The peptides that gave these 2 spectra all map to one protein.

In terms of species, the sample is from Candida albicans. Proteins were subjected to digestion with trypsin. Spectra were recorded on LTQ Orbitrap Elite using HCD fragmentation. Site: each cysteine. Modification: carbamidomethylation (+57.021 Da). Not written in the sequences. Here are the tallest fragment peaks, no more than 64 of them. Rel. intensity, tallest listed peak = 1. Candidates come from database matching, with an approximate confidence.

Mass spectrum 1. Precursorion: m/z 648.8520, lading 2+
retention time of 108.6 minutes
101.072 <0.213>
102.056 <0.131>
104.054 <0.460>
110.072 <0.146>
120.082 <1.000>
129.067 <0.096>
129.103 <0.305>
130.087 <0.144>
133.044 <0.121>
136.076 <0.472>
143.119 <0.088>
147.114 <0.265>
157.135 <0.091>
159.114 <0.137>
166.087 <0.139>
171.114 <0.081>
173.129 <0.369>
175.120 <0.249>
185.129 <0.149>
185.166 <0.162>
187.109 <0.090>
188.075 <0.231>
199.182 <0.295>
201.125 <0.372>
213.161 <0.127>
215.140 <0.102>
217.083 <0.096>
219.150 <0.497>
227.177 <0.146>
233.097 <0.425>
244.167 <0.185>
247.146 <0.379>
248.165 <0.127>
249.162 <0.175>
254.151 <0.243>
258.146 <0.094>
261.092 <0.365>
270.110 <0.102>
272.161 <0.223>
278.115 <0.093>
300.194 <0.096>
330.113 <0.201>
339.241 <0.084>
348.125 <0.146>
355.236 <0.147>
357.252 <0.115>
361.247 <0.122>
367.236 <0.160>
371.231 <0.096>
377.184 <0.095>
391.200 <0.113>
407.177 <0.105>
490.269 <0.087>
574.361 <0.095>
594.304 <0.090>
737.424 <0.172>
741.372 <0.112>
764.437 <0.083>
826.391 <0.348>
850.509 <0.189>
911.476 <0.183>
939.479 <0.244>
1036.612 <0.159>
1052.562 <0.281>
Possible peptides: {"MESVLYNVLTK": "very high"}
Labelled peaks:
  102.06 imm(E)
  104.05 imm(M)
  129.10 y1-18
  130.09 y1-17
  136.08 imm(Y)
  147.11 y1
  233.10 a2
  248.17 y2
  261.09 b2
  300.19 internal-SVL
  330.11 b3-18
  348.13 b3
  361.25 y3
  377.18 internal-YNV
  391.20 internal-LYN
  490.27 internal-VLYN
  574.36 y5
  737.42 y6
  850.51 y7
  1036.61 y9

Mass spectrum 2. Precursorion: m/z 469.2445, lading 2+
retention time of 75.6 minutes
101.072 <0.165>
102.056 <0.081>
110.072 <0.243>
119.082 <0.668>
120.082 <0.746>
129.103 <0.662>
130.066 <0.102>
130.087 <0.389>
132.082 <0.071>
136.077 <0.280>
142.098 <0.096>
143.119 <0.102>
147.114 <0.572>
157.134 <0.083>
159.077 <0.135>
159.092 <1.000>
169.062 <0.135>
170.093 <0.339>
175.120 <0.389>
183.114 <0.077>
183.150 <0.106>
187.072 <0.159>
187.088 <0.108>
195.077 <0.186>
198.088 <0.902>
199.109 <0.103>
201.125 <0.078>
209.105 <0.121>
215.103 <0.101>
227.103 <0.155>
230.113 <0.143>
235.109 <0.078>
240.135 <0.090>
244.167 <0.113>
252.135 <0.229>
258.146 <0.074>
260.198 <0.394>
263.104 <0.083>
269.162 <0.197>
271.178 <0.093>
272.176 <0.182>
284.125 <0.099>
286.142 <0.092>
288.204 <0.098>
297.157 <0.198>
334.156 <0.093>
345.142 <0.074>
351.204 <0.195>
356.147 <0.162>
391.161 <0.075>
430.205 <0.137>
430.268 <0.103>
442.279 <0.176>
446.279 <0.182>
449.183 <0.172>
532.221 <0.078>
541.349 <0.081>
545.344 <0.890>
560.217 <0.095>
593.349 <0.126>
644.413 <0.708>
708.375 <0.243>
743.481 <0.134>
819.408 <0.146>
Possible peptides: {"TQDFWLK": "very high"}
Labelled peaks:
  101.07 imm(Q)
  120.08 imm(F)
  129.10 y1-18
  130.09 y1-17
  147.11 y1
  159.09 imm(W)
  230.11 b2
  260.20 y2
  345.14 b3
  391.16 internal-QDF
  446.28 y3
  449.18 internal-DFW
  593.35 y4
  708.38 y5
  819.41 y6-17

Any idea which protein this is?
Sec1p (SEC1, Q5AH58).

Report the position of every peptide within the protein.
MESVLYNVLTK (40-50), TQDFWLK (113-119).

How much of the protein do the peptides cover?
Coverage by residue: 18 of 779 (2%).